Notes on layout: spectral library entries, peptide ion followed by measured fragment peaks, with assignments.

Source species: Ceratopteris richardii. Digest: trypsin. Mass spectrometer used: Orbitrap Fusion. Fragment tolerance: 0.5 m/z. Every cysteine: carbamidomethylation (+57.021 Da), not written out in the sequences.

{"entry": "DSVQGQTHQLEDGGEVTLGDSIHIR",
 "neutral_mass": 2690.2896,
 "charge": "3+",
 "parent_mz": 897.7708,
 "peakList": [[425.1, 97], [546.4, 146], [555.9, 164], [574.4, 269], [597.3, 138, "b6-H2O"], [625.3, 397, "y5"], [640.8, 109], [651.4, 86], [662.3, 224], [663.3, 666], [677.5, 125, "y13++"], [716.5, 113], [719.9, 98], [732.4, 135], [734.6, 182], [738.5, 100], [740.5, 256, "y6"], [764.6, 85], [773.8, 152], [775.0, 96], [777.5, 85], [782.6, 212], [791.4, 465, "b15++"], [793.0, 87], [797.3, 999, "y7"], [798.5, 389, "y7 isotope"], [799.5, 168], [816.0, 114], [819.8, 120], [823.5, 85], [824.3, 117], [832.1, 188, "b16-H2O++"], [833.0, 169], [833.7, 90], [841.0, 330, "b16++"], [841.8, 156], [857.8, 124], [858.6, 106], [859.6, 293], [860.9, 117], [862.2, 175], [863.5, 112], [865.9, 421], [866.8, 133], [869.3, 134], [870.1, 187], [871.1, 122], [872.1, 100], [873.3, 225], [874.1, 84], [876.0, 248], [877.3, 151], [879.0, 285], [880.2, 438], [881.0, 123], [882.9, 317], [883.7, 87], [885.4, 143], [886.6, 274], [887.9, 281], [910.6, 317, "y8"], [911.5, 107, "y8 isotope"], [929.5, 88], [934.2, 88], [939.3, 96], [961.3, 119], [1007.5, 115], [1011.6, 695, "y9"], [1012.7, 380, "y9 isotope"], [1039.6, 88], [1041.5, 92], [1043.3, 210], [1044.4, 86], [1045.4, 89], [1046.6, 102], [1094.6, 242, "b10"], [1095.9, 87], [1103.2, 126, "y20++"], [1110.7, 259, "y10"], [1111.8, 111, "y10 isotope"], [1131.7, 275, "y21++"], [1187.3, 180], [1194.7, 98], [1195.8, 95], [1202.6, 90, "b23++"], [1207.7, 103], [1219.6, 580], [1220.6, 448], [1221.6, 297], [1223.7, 87, "b11"], [1224.5, 105], [1251.6, 97], [1259.0, 127], [1263.5, 122], [1264.4, 186], [1338.5, 171], [1365.2, 106], [1436.6, 103], [1581.7, 168, "b15"], [1582.7, 101, "b15 isotope"]]}
Match confidence: 99%

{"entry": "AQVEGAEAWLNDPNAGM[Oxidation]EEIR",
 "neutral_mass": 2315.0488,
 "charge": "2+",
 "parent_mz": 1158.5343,
 "peakList": [[506.4, 131], [511.1, 211], [515.2, 175], [550.5, 124], [557.0, 158], [602.4, 111], [625.2, 233], [685.1, 122], [750.3, 117, "y6"], [756.3, 304, "b8"], [784.6, 112], [812.5, 123], [813.1, 202], [821.5, 361, "y7"], [867.4, 330], [871.7, 143], [883.3, 142], [929.1, 225], [942.4, 319, "b9"], [947.0, 259], [984.8, 106], [1000.6, 114], [1001.5, 170], [1008.7, 249], [1012.8, 268], [1013.4, 196], [1020.2, 493], [1032.4, 999, "y9"], [1033.5, 120, "y9 isotope"], [1037.0, 179], [1037.6, 163], [1041.8, 220], [1055.6, 791, "b10"], [1056.6, 111, "b10 isotope"], [1059.0, 200, "y19++"], [1060.0, 230], [1073.1, 201], [1079.0, 655], [1084.8, 126], [1110.7, 358], [1114.5, 146], [1119.2, 155], [1122.8, 308], [1125.8, 119], [1126.6, 184], [1129.9, 404], [1136.6, 189], [1137.5, 166], [1139.0, 541], [1140.5, 905], [1141.7, 147], [1143.5, 412], [1147.4, 339, "y10"], [1148.3, 123, "y10 isotope"], [1197.5, 129], [1211.8, 672], [1216.6, 171], [1229.1, 127], [1237.4, 174], [1258.5, 132], [1259.4, 165], [1261.5, 702, "y11"], [1262.5, 266, "y11 isotope"], [1266.7, 137, "b12-H2O"], [1284.7, 730, "b12"], [1285.5, 359], [1317.6, 164], [1322.3, 568], [1332.7, 228], [1355.8, 129], [1357.8, 179], [1362.3, 236], [1374.6, 481, "y12"], [1417.5, 266], [1443.8, 201], [1447.2, 166], [1460.8, 119], [1471.4, 218], [1523.8, 113], [1530.8, 278], [1533.1, 294], [1560.7, 622, "y13"], [1562.1, 253], [1579.7, 151], [1622.8, 215], [1631.8, 292, "y14"], [1650.6, 187], [1665.8, 178], [1733.2, 126], [1742.8, 140, "y15-H2O or a17"], [1747.6, 142], [1753.9, 146], [1757.9, 480], [1758.9, 849], [1759.8, 576], [1770.7, 151, "b17"], [1771.6, 137, "b17 isotope"], [1857.2, 140], [1872.2, 140], [1893.8, 127]]}
Match confidence: 99%

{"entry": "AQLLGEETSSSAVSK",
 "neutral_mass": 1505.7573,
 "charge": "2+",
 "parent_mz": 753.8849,
 "peakList": [[246.3, 208], [344.1, 177], [368.2, 126], [426.2, 139, "b4"], [467.4, 212], [509.2, 201], [538.2, 350], [543.4, 205], [554.9, 203], [597.2, 203], [598.1, 159], [603.4, 119], [613.2, 202], [624.0, 195], [631.9, 131], [636.4, 223], [646.0, 699], [649.2, 189], [654.2, 593, "y13++"], [665.1, 259], [669.0, 149], [677.5, 147], [681.0, 134], [681.8, 139], [687.3, 118], [688.8, 126], [689.6, 250], [690.4, 270], [691.9, 162], [693.1, 373], [695.1, 248], [696.2, 505], [699.5, 223], [700.5, 203], [704.8, 376], [705.8, 223], [707.0, 151], [708.4, 154], [709.3, 118], [714.3, 692], [718.3, 151], [719.2, 262], [721.5, 156], [726.1, 318], [728.7, 182], [729.4, 250], [731.3, 239], [732.1, 140], [733.4, 155], [734.6, 677], [735.5, 320], [736.3, 939], [737.2, 261], [738.3, 261], [739.6, 443], [741.7, 746], [743.0, 293], [744.1, 515], [744.8, 999, "parent-H2O++"], [745.5, 170], [763.2, 144], [766.2, 120, "y8"], [766.9, 289], [797.5, 234], [806.2, 144], [822.4, 172], [843.1, 130], [855.4, 126], [859.3, 117], [869.3, 131], [890.2, 125], [895.1, 212], [910.3, 219], [914.7, 301], [921.3, 127], [936.8, 134], [953.5, 241], [961.8, 231], [974.6, 126], [991.9, 174], [999.9, 153], [1019.3, 133], [1024.4, 257, "y10"], [1026.9, 125], [1031.6, 162], [1032.5, 131], [1033.9, 180], [1046.7, 204], [1057.1, 124], [1059.1, 124], [1065.0, 196], [1081.6, 703, "y11"], [1090.8, 134], [1123.7, 135], [1173.6, 131], [1194.5, 737, "y12"], [1212.6, 128], [1217.9, 132], [1231.8, 127], [1307.7, 200, "y13"]]}
Match confidence: 95%

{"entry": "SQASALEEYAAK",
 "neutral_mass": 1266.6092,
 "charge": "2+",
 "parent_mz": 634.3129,
 "peakList": [[216.1, 214, "b2"], [218.2, 29, "y2"], [287.1, 163, "b3"], [288.1, 75], [289.2, 65, "y3"], [298.3, 33], [308.1, 64], [329.3, 28], [340.1, 35], [352.3, 36], [354.1, 28], [356.0, 40], [356.8, 30], [358.3, 29], [396.3, 42], [421.6, 30], [427.2, 65, "b5-H2O"], [440.4, 68], [445.3, 31, "b5"], [446.3, 36], [452.3, 129, "y4"], [453.0, 46], [455.2, 53], [470.4, 53], [472.9, 64], [478.0, 38], [491.4, 46], [502.3, 60], [503.4, 33], [514.8, 36], [518.0, 39], [519.1, 50], [521.0, 32], [522.4, 46], [540.3, 89, "b6-H2O"], [541.6, 29], [553.3, 32], [555.1, 37], [558.2, 203, "b6"], [559.2, 87, "b6 isotope"], [563.0, 36], [574.6, 32], [581.3, 182, "y5"], [582.6, 73], [589.0, 29], [590.8, 167, "y11++"], [599.2, 182], [605.4, 32], [607.9, 224], [614.4, 33], [616.1, 168], [617.0, 547], [617.8, 143], [619.1, 90], [620.5, 29], [623.2, 65], [625.1, 265, "parent-H2O++"], [625.9, 671], [640.1, 30], [670.3, 31, "b7-NH3"], [677.5, 27], [687.3, 155, "b7"], [710.3, 338, "y6"], [711.3, 153, "y6 isotope"], [712.2, 37], [747.2, 31], [780.6, 35], [792.9, 35], [816.4, 49, "b8"], [817.5, 49], [823.4, 436, "y7"], [824.4, 138, "y7 isotope"], [825.5, 118], [845.4, 28], [850.1, 102], [867.5, 37], [894.5, 283, "y8"], [895.4, 198, "y8 isotope"], [896.7, 44], [897.4, 46], [906.3, 47], [961.3, 29], [962.5, 35], [979.4, 83, "b9"], [980.4, 79], [981.6, 448, "y9"], [982.5, 349, "y9 isotope"], [983.8, 99], [1026.6, 28], [1033.5, 80, "b10-NH3"], [1034.6, 90, "y10-H2O"], [1050.3, 75], [1051.6, 42], [1052.5, 999, "y10"], [1053.6, 983], [1054.6, 171], [1073.6, 36], [1122.4, 46], [1123.5, 31], [1147.4, 39]]}
Match confidence: 99%